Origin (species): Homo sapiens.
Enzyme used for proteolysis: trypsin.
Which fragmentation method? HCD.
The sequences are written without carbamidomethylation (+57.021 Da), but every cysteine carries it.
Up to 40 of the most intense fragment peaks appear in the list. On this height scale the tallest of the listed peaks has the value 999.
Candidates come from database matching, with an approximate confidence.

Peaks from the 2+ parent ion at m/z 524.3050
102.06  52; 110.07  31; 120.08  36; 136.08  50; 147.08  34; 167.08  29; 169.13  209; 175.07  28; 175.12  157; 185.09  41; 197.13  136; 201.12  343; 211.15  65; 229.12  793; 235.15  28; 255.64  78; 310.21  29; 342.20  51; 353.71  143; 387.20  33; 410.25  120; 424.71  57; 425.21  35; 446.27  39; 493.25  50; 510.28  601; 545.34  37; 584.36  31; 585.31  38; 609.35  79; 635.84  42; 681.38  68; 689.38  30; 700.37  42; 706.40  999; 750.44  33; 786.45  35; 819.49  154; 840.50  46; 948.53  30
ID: VELPVPTHR
Assignment confidence: high
Formula: C47H78N14O13 | Precursor error: +7.8 ppm | Bonds covered: 6 of 8 | Measured neutral mass: 1046.595 Da | Order not shown by the fragments: P6-H8
Peak annotations: [(175.12, "y1"), (510.28, "y4"), (255.64, "y4^2+"), (609.35, "y5"), (706.40, "y6"), (353.71, "y6^2+"), (819.49, "y7"), (410.25, "y7^2+"), (948.53, "y8"), (229.12, "b2"), (342.20, "b3"), (493.25, "y4-NH3"), (689.38, "y6-NH3"), (201.12, "a2"), (169.13, "PV-CO internal"), (197.13, "PV internal"), (211.15, "LP internal"), (310.21, "LPV internal"), (102.06, "imm(E)"), (110.07, "imm(H)")]